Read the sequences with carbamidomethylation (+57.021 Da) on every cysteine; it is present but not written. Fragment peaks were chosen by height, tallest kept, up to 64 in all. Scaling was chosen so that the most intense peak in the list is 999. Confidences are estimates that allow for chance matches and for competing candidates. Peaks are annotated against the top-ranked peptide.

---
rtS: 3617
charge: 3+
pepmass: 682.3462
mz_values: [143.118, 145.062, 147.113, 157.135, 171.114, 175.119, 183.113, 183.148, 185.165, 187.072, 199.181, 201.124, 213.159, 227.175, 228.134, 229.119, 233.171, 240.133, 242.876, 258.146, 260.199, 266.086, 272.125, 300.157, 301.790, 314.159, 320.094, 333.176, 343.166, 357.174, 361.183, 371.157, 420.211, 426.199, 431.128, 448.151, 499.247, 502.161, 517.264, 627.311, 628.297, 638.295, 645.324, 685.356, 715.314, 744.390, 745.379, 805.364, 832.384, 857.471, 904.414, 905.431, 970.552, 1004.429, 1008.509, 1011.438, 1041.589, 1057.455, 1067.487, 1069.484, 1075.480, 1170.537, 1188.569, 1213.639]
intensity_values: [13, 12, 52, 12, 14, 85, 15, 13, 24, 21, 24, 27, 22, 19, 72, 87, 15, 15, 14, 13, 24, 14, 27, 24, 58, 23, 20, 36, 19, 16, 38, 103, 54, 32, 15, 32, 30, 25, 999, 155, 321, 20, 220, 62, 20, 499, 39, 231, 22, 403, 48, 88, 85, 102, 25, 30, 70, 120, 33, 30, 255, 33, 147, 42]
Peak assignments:
517.264 y5
744.390 y7
857.471 y8
628.297 y6-NH3
1075.480 b11
645.324 y6
627.311 y6-H2O
1188.569 b12
1057.455 b11-H2O
371.157 internal PSGE
1004.429 b10
229.119 b2
970.552 y9
228.134 internal VQ
1041.589 y10
685.356 b7
420.211 y4
147.113 y1
1213.639 y12
333.176 y3
1170.537 b12-H2O
426.199 b5-H2O
448.151 internal QM[+15.9949]GD
499.247 y5-H2O
201.124 a2
300.157 b3
185.165 internal LV-CO
199.181 internal LL-CO
314.159 y6-H2O²⁺
832.384 b8
213.159 internal LV
187.072 internal DA
320.094 internal M[+15.9949]GD
227.175 internal LL
357.174 b4
258.146 y2-H2O
145.062 internal GS
Candidate: IDAGSLQM[+15.9949]GDALLVQPSGEK, 0.99
Monoisotopic mass: 2044.0147 Da; Mass error: +1.0 ppm; Intensity explained: 81%; Cleavages seen: 14 of 19; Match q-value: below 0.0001; Source protein: Elongation factor 1 alpha-like protein (SMACR_06156, A0A8S8ZEB7); Location: 406-425

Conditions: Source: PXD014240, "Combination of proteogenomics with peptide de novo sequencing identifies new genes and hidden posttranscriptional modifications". Sample species: Sordaria macrospora. Sample details: strain: R19027 (wild type); genotype: wild type; genome: PRJNA391581; material: mycelium; time: 7 days; medium: BMM liquid medium; method: trypsin digestion, pH 8. Proteins were subjected to digestion with trypsin.